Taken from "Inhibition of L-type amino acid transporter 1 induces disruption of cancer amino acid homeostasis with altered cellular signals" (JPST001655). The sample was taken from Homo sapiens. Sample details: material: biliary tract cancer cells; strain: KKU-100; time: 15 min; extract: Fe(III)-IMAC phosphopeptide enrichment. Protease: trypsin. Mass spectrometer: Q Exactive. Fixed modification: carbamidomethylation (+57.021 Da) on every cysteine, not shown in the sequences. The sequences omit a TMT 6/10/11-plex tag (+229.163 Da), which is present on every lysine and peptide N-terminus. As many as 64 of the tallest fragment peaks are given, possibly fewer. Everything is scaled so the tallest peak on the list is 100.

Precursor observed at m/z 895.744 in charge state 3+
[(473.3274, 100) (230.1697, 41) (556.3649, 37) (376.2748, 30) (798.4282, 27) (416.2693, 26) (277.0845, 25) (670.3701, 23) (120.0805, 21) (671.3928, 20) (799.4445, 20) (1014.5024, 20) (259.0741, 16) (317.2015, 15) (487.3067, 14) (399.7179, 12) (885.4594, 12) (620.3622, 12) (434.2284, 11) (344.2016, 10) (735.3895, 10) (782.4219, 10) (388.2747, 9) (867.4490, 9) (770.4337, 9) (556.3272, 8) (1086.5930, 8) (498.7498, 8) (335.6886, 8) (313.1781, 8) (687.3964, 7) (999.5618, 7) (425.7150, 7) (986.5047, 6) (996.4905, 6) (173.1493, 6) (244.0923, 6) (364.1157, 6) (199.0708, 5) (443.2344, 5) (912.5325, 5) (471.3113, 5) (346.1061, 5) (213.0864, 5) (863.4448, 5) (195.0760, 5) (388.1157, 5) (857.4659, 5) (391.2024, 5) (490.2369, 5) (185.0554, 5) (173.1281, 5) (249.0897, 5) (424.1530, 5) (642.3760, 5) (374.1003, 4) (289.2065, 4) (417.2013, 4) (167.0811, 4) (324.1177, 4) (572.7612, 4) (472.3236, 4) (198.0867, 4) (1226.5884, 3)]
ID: SVAS(ph)NQSEM(ox)EFSSLQDM(ox)PK
P(correct): 0.99
Chemical formula: C103[13C]8H180N25[15N]2O43PS2 | Monoisotopic mass: 2684.2116 Da | Share of listed intensity explained: 73% | Organism: Homo sapiens | Neutral mass: 2684.210 Da | Residues the ladder does not order: S4-L14
Peaks accounted for:
| m/z | ion |
|---|---|
| 473.33 | y2 |
| 230.17 | intact tag |
| 556.36 | y3-CH4SO |
| 376.27 | y1 |
| 798.43 | b6-H3PO4 |
| 416.27 | b2 |
| 277.08 | int EM(ox) |
| 670.37 | b5-H3PO4 |
| 120.08 | F immonium |
| 671.39 | y4-CH4SO |
| 799.44 | y5-CH4SO |
| 1014.50 | b8-H3PO4 |
| 259.07 | int EM(ox)-H2O |
| 317.20 | b1 |
| 487.31 | b3 |
| 885.46 | b7-H3PO4 |
| 620.36 | y3 |
| 735.39 | y4 |
| 388.27 | a2 |
| 556.33 | b4-H3PO4 |
| 1086.59 | y8-CH4SO |
| 999.56 | y7-CH4SO |
| 244.09 | int QD |
| 364.12 | int SEM(ox) |
| 912.53 | y6-CH4SO |
| 346.11 | int SEM(ox)-H2O |
| 863.44 | y5 |
| 249.09 | int EM(ox)-CO |
| 424.15 | int M(ox)EF |
| 289.21 | a1 |